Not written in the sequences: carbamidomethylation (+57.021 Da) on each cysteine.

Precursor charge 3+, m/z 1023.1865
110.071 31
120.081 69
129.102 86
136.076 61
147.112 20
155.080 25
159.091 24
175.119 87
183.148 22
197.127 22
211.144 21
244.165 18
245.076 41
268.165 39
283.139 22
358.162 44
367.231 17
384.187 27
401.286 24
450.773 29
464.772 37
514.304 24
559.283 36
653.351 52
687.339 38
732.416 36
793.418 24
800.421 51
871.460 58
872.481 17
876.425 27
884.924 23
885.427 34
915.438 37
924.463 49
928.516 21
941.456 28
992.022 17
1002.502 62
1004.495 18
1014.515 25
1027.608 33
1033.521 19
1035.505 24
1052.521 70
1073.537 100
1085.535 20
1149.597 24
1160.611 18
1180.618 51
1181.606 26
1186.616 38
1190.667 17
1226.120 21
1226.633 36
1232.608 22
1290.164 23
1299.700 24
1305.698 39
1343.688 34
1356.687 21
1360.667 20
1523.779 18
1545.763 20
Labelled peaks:
175.119	y1
559.283	y5
687.339	y6
800.421	y7
871.460	y8
1002.502	y9
1073.537	y10
1186.616	y11
1299.700	y12
1160.611	y21(2+)
1226.120	y22(2+)
1290.164	y23(2+)
245.076	b2
358.162	b3
1360.667	b11
884.924	b15(2+)
941.456	b16(2+)
1033.521	b18(2+)
384.187	y3-17
876.425	b15-17(2+)
136.076	imm(Y)
885.427	b15(2+) iso1
Best match: EDLMKMVRPPYSYSALIAMAIQSAPER
Match probability: 0.99
Not ruled out: none found
Modified residues: none | Calculated monoisotopic mass: 3066.5341 Da | Share of listed intensity explained: 41% | Precursor neutral mass: 3066.538 Da

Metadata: Recorded for this sample: run type: standard. Ions fragmented via HCD. Origin: chemical peptide synthesis.